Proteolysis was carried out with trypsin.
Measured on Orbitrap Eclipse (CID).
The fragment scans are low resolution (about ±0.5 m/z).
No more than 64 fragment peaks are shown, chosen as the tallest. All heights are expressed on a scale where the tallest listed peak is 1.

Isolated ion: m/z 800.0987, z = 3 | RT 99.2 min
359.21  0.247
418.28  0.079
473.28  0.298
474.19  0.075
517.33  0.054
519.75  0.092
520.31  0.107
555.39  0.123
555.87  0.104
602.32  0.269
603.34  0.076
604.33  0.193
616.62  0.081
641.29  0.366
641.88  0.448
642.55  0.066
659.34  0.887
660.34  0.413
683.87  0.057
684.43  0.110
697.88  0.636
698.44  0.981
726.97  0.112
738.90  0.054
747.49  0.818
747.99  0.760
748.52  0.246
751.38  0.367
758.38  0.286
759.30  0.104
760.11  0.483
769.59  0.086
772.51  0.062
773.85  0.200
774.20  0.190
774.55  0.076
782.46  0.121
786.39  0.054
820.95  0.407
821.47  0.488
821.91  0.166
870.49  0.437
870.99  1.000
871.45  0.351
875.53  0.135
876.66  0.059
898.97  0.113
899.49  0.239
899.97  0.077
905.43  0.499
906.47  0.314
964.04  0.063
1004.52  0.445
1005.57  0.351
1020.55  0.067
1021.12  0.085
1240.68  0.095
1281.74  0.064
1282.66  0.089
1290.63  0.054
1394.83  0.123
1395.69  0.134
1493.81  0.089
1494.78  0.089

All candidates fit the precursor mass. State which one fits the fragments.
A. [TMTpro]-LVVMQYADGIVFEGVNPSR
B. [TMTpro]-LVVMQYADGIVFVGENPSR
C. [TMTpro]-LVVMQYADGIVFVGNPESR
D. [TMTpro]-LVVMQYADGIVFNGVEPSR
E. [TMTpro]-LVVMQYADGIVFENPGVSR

Answer: B
b and y ion matches: 13 for A, 15 for B, 13 for C, 12 for D and 11 for E.

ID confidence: very strong, 99%
Fragment annotation: y6 659.34, b4 or b11++ 747.49, b10++ 697.88, y8 905.43, y9 1004.52, b13++ 870.49, y6 13C 660.34, b12++ 820.95, b9++ 641.29, y9 13C 1005.57, y8 13C 906.47, y4 473.28, y7 758.38, y5 602.32, y3 359.21, b14++ 899.49, b5 875.53, b10 13C 1395.69, b10 1394.83, b7++ 555.39, y7 13C 759.30, b11 1493.81, b11 13C 1494.78, b1 418.28, y5 13C 603.34, y4 13C 474.19, b9 1281.74, b5 13C 876.66, b2 517.33